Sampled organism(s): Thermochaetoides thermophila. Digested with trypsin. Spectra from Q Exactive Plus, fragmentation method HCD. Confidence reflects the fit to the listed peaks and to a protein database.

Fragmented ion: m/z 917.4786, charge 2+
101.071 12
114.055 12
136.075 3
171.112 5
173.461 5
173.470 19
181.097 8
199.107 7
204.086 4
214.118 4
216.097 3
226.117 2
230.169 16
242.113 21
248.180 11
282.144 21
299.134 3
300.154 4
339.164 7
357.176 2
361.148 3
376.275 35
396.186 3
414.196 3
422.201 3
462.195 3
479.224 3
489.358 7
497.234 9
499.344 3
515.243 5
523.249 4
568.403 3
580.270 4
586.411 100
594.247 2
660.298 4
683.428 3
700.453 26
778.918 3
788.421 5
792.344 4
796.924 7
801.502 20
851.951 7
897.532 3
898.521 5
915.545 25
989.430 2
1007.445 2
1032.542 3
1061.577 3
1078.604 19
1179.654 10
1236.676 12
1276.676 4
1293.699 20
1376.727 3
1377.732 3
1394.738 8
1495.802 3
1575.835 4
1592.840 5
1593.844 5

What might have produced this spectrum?
(ac)-AQPTTGGTYNTNPLK(tmt) (almost certain, 99%)

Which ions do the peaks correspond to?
{"imm. Q": 101.071, "b1": 114.055, "imm. Y": 136.075, "internal-PT-CO": 171.112, "internal-PT-H2O": 181.097, "internal-PT": 199.107, "a2": 214.118, "internal-NT": 216.097, "internal-QP": 226.117, "whole tag": 230.169, "b2": 242.113, "internal-PTT-H2O": 282.144, "internal-PTT": 300.154, "b3": 339.164, "internal-PTTG": 357.176, "y1": 376.275, "internal-PTTGG": 414.196, "b4-H2O": 422.201, "y2": 489.358, "internal-PTTGGT": 515.243, "b5-H2O": 523.249, "y3-H2O": 568.403, "b6-H2O": 580.270, "y3": 586.411, "y4-NH3": 683.428, "y4": 700.453, "y13²⁺": 796.924, "y5": 801.502, "y14-H2O²⁺": 851.951, "y6-H2O": 897.532, "y6-NH3": 898.521, "y6": 915.545, "y7-NH3": 1061.577, "y7": 1078.604, "y8": 1179.654, "y9": 1236.676, "y10-NH3": 1276.676, "y10": 1293.699, "y11-H2O": 1376.727, "y11-H2O M+1": 1377.732, "y11": 1394.738, "y12": 1495.802, "y13": 1592.840, "y13 M+1": 1593.844}

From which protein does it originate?
Putative GTP-binding protein (CTHT_0039390, G0S496, Chaetomium thermophilum), residues 2 to 16.

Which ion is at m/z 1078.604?
Assignment for m/z 1078.604: y7, i.e. the last 7 residues (YNTNPLK), charge 1+.